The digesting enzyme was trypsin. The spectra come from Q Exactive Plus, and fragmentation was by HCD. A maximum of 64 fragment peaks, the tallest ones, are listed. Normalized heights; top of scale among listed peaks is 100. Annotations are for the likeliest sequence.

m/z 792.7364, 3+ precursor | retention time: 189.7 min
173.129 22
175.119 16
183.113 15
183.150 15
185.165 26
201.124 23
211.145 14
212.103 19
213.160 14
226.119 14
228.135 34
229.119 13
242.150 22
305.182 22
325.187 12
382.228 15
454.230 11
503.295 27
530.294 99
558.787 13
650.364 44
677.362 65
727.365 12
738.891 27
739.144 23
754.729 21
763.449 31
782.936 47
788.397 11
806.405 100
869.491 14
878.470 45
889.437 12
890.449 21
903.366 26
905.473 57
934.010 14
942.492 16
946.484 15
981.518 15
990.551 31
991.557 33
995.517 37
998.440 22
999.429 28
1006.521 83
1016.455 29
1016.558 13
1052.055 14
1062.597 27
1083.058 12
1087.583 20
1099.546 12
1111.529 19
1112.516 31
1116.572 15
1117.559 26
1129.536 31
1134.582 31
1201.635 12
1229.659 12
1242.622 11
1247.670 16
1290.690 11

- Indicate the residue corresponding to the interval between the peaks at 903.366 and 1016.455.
  Measured gap 113.089 versus residue mass 113.084: a match to leucine or isoleucine (L/I).

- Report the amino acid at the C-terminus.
  K, that is, lysine.

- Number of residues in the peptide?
  Length: 21 residues.

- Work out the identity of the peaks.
  173.129 internal-TV-CO, 183.113 internal-TV-H2O, 201.124 internal-TV, 226.119 internal-PQ, 228.135 b2, 229.119 internal-DL, 242.150 internal-LQ, 305.182 y3, 530.294 y5, 558.787 y10-H2O++, 677.362 y6, 788.397 y7-H2O, 806.405 y7, 903.366 b8, 905.473 y8, 998.440 b9-H2O, 999.429 b9-NH3, 1006.521 y9, 1016.455 b9, 1111.529 b10-H2O, 1112.516 b10-NH3, 1116.572 y10-H2O, 1117.559 y10-NH3, 1129.536 b10, 1134.582 y10, 1229.659 y11-H2O, 1242.622 b11, 1247.670 y11

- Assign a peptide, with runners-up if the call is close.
  LNTSEENDLLLQTVEFPQGTK
Reliability: 99%
Alternatives: n/a

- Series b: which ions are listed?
  b2, b8, b9, b10 and b11.

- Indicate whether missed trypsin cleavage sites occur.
  No.

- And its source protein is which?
  TEP1-F (Tep4, M9PDR0), residues 1306 to 1326 (shared; other genes: 1).

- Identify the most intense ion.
  m/z 806.405 is labelled y7, which refers to the last 7 residues (EFPQGTK), charge 1+.